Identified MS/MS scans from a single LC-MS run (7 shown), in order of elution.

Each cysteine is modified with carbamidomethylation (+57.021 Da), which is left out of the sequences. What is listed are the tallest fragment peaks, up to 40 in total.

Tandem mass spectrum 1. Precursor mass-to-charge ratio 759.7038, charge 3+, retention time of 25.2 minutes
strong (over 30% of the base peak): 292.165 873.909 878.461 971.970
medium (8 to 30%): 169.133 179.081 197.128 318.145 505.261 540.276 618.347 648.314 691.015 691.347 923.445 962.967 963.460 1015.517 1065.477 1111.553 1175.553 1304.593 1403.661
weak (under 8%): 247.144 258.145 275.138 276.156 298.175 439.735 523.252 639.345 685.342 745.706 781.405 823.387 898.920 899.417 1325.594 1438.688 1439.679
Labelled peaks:
276.156: y2
505.261: y4
618.347: y5
781.405: y6
878.461: y7
439.735: y7(2+)
1015.517: y8
1175.553: y9
1304.593: y10
1403.661: y11
823.387: y13(2+)
873.909: y14(2+)
923.445: y15(2+)
971.970: y16(2+)
648.314: y16(3+)
691.015: y17(3+)
258.145: y2-H2O
962.967: y16-H2O(2+)
963.460: y16-NH3(2+)
318.145: b2-NH3
179.081: a1
169.133: int PV-CO
197.128: int PV
298.175: int PVT
540.276: int PVTNQ
639.345: int PVTNQV
691.347: y17(3+)+i
Rank 1: (+43.01)-YKPVTNQVECHPYLTQEK
Match probability: 99%
Measured neutral mass: 2276.090 Da

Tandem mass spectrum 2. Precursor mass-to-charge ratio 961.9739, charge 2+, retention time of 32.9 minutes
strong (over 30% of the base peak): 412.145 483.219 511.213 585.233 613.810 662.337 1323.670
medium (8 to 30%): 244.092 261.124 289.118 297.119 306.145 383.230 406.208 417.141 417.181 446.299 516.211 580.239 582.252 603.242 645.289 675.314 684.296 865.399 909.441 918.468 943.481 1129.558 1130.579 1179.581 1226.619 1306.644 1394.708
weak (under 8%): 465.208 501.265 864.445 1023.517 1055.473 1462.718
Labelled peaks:
918.468: y8
1129.558: y10
1226.619: y11
613.810: y11(2+)
1323.670: y12
662.337: y12(2+)
1394.708: y13
1306.644: y12-NH3
297.119: b3-NH3
412.145: b4-NH3
511.213: b5-NH3
582.252: b6-NH3
244.092: int QD
406.208: int PPPN
Rank 1: QGQDVAPPPNPGDQIFNK picked at isotope +1
Match probability: 85%
Measured neutral mass: 1921.933 Da (M+1 peak)

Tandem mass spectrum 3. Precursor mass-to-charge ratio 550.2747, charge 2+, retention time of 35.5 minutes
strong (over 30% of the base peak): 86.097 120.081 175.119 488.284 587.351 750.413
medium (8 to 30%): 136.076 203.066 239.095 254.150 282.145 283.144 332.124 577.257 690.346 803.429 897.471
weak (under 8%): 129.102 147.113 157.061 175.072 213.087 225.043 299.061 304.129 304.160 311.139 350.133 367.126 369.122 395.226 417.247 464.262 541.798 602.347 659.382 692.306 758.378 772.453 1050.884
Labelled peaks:
175.119: y1
304.160: y2
417.247: y3
488.284: y4
587.351: y5
750.413: y6
897.471: y7
203.066: b2
350.133: b3
332.124: b3-H2O
175.072: a2
283.144: int FY-CO
311.139: int FY
86.097: imm. L/I
120.081: imm. F
136.076: imm. Y
Rank 1: N(+0.98)SFYVALER
Match probability: 99%
Measured neutral mass: 1098.535 Da

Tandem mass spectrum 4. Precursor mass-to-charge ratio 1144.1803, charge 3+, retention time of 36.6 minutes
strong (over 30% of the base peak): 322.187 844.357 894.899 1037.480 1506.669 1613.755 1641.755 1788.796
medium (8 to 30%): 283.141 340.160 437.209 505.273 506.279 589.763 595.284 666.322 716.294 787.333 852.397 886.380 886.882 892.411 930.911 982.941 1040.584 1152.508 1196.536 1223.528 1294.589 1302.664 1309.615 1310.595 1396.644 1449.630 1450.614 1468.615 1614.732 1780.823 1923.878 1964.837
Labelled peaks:
322.187: y2
437.209: y3
595.284: y5
666.322: y6
852.397: y7
1037.480: y9
1152.508: y10
1223.528: y11
1449.630: y13
1506.669: y14
1788.796: y17
894.899: y17(2+)
716.294: b5
787.333: b6
844.357: b7
1196.536: b11
1309.615: b12
1396.644: b13
1641.755: b16
1923.878: b19
886.380: y17-NH3(2+)
589.763: b11-H2O(2+)
1613.755: a16
283.141: int PGQ
340.160: int PGQG
886.882: y17-NH3(2+)+i
Rank 1: DRWEEAGPPSALSSSAPGQGPEADGQWASADFR picked at isotope +1
Match probability: 90%
Measured neutral mass: 3429.519 Da (M+1 peak)

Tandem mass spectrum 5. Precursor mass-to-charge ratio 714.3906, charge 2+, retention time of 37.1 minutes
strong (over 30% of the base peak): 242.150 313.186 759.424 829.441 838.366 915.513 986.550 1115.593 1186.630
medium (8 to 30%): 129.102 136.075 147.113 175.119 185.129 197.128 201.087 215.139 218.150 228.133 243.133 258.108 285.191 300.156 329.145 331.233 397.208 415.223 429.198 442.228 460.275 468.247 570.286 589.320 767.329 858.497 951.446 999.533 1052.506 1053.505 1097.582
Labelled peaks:
147.113: y1
218.150: y2
331.233: y3
460.275: y4
589.320: y5
759.424: y7
858.497: y8
915.513: y9
986.550: y10
1115.593: y11
1186.630: y12
242.150: b3
313.186: b4
442.228: b5
570.286: b7
129.102: y1-H2O
1097.582: y11-H2O
285.191: a4
185.129: int AL
201.087: int AE
215.139: int LE-CO
228.133: int AGV
243.133: int LE
258.108: int EAG
300.156: int GLE
329.145: int AEAG
429.198: int GLEE
Rank 1: GALAEAGVGLEEIAK
Match probability: 99%
Measured neutral mass: 1426.767 Da

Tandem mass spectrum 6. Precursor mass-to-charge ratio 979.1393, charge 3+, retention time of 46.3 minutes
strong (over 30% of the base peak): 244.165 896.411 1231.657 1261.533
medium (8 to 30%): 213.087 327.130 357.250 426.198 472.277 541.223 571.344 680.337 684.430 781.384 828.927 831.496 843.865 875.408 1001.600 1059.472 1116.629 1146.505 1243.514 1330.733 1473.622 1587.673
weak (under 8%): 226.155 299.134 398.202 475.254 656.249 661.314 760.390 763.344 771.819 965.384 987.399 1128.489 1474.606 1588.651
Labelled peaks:
244.165: y2
357.250: y3
472.277: y4
571.344: y5
684.430: y6
831.496: y7
1001.600: y9
1116.629: y10
1231.657: y11
1330.733: y12
828.927: y15(2+)
226.155: y2-H2O
680.337: b7-NH3
781.384: b8-NH3
896.411: b9-NH3
1059.472: b10-NH3
1146.505: b11-NH3
1261.533: b12-NH3
1473.622: b14-NH3
843.865: b16-NH3(2+)
987.399: b19-NH3(2+)
213.087: int DP
327.130: int PDN
426.198: int PDNV
475.254: int FIVD
541.223: int PDNVD
656.249: int PDNVDD
Rank 1: QGKPQSATDYSDPDNVDDGLFIVDIPK picked at isotope +1
Match probability: 90%
Measured neutral mass: 2934.396 Da (M+1 peak)

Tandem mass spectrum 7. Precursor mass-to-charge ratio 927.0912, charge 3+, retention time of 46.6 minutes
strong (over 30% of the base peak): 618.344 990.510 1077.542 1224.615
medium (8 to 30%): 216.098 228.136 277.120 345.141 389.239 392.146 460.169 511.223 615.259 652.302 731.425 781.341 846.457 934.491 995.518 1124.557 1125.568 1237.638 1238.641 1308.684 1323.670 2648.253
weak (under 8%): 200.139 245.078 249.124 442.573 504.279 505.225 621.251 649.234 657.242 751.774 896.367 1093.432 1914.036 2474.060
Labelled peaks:
389.239: y3
618.344: y5
731.425: y6
846.457: y7
990.510: y9
1077.542: y10
1224.615: y11
1323.670: y12
277.120: b2
392.146: b3
652.302: b5
781.341: b6
896.367: b7
249.124: a2
200.139: int QV-CO
216.098: int SQ
228.136: int QV
345.141: int SQE
460.169: int EDSQ
Rank 1: FEDFLEDSQESQVFSGSDITQLEK picked at isotope +1
Match probability: 85%
Measured neutral mass: 2778.252 Da (M+1 peak)
Probably mixed in: EDIDAAIETYNLLSER, charge 2, m/z 926.45; its peaks: b2 245.078, y4 504.279, b6 615.259, y8 995.518, y9 1124.557, y10 1237.638, y11 1308.684

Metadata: Origin (species): Homo sapiens. Sample conditions: run type: fraction series; strain: MHCC97H; material: cells; health: hepatocellular carcinoma; method: Q Exactive, data-dependent LC-MS/MS; fraction: fraction 1. The peptide ions were fragmented by HCD.